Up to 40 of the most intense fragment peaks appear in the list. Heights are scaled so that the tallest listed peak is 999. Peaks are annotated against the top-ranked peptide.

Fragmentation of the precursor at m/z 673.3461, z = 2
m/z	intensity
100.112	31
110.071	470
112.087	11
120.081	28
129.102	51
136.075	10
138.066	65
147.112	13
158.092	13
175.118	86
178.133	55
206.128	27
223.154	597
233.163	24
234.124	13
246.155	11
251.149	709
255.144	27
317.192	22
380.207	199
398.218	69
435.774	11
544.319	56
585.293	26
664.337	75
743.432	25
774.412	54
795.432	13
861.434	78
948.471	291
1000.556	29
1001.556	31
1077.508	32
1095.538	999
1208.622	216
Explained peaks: 1095.538: y10, 251.149: b2, 223.154: a2, 110.071: Imm-H, 948.471: y9, 1208.622: y11, 380.207: b3-H2O, 175.118: y1, 861.434: y8, 664.337: precursor-H2O++, 398.218: b3, 544.319: y5, 774.412: y7, 120.081: Imm-F, 317.192: y3, 158.092: y1-NH3, 246.155: y2, 112.087: Imm-R-NH3
Ranked matches:
- HLFSSTENLAAR - 99%
Molecular formula: C58H92N18O19
Calculated monoisotopic mass: 1344.6786 Da
Intensity explained: 89%
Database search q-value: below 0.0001
Organism: Mus musculus
Residues whose order the peaks leave open: T6-E7, N8-L9

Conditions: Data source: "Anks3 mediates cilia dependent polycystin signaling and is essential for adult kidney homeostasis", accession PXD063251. Sample origin: Mus musculus. Sample details: strain: Pkd1 flox/flox; Pax8rtTA; TetOCre; material: primary kidney cell culture; extract: anti-Anks3 immunoprecipitate, 75 kDa gel band. Digested with trypsin. The peptides were measured on Q Exactive Plus.